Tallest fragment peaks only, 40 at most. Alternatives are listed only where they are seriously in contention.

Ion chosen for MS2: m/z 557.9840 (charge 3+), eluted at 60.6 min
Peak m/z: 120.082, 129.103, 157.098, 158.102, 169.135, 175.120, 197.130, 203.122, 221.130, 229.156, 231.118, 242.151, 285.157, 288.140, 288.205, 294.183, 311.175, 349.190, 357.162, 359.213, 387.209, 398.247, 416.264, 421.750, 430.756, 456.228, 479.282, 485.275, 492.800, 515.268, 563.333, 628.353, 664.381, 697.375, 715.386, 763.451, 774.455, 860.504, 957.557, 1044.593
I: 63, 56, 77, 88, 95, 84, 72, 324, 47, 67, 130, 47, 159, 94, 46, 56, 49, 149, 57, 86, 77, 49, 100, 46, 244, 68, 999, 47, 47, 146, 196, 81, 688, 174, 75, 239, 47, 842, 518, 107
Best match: MVGVQLSPPVTFQLR (very strong)
PTMs: none
Calculated monoisotopic mass: 1670.9178 Da
Precursor mass error: +7.4 ppm
Intensity explained: 89%
Protein match: Nucleoplasmin-2 (NPM2, Q86SE8)
Location: 93-107
Neutral mass: 1670.930 Da
Peak identities: y1 175.120 | y2 288.205 | y3 416.264 | y4 563.333 | y5 664.381 | y6 763.451 | y7 860.504 | y7 2+ 430.756 | y8 957.557 | y8 2+ 479.282 | y9 1044.593 | b2 231.118 | b3 288.140 | b4 387.209 | b5 515.268 | b6 628.353 | b7 715.386 | y7-H2O 2+ 421.750 | b7-H2O 697.375 | a2 203.122 | a4 359.213 | VG-CO internal 129.103 | VG internal 157.098 | PV-CO internal 169.135 | PV internal 197.130 | QL internal 242.151 | GVQ internal 285.157 | PPV internal 294.183 | imm F 120.082

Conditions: Species of origin: Homo sapiens. Fragmentation type: HCD.